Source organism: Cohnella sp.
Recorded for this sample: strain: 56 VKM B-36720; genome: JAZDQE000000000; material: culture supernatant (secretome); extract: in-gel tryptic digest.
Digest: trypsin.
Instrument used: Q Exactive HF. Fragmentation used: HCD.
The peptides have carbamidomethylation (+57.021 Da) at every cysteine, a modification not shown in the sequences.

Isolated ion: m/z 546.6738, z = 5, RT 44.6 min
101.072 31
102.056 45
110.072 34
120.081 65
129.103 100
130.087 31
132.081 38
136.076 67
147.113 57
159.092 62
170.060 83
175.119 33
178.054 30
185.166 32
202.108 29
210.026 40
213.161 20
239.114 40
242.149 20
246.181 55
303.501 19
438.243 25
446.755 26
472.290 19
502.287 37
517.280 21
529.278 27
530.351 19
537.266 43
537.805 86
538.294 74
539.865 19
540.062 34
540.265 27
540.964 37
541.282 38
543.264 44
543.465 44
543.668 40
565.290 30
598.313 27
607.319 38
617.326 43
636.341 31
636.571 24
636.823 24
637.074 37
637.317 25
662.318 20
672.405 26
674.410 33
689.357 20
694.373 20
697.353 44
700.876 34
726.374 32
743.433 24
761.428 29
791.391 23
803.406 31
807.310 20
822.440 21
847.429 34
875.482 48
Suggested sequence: WDHEQQLVLEKNDKYWDAANVK
Reliability: fairly confident, 90%
Modified residues: none; Chemical formula: C123H181N33O38; Theoretical neutral mass: 2728.3245 Da; Precursor mass error: +3.0 ppm; Share of listed intensity explained: 36%
Peaks accounted for: y1-H2O = 129.103; imm(Y) = 136.076; imm(W) = 159.092; y1 = 147.113; y2 = 246.181; imm(E) = 102.056; p-NH3^5 = 543.264; p-NH3^5 isotope = 543.465; y6 = 617.326; p-NH3^5 2nd isotope = 543.668; imm(H) = 110.072; y14++ = 847.429; y12++ = 726.374; imm(Q) = 101.072; y1-NH3 = 130.087; y7 = 803.406; y14+++ = 565.290; y15+++ = 598.313; b6-NH3 = 807.310; y11++ = 662.318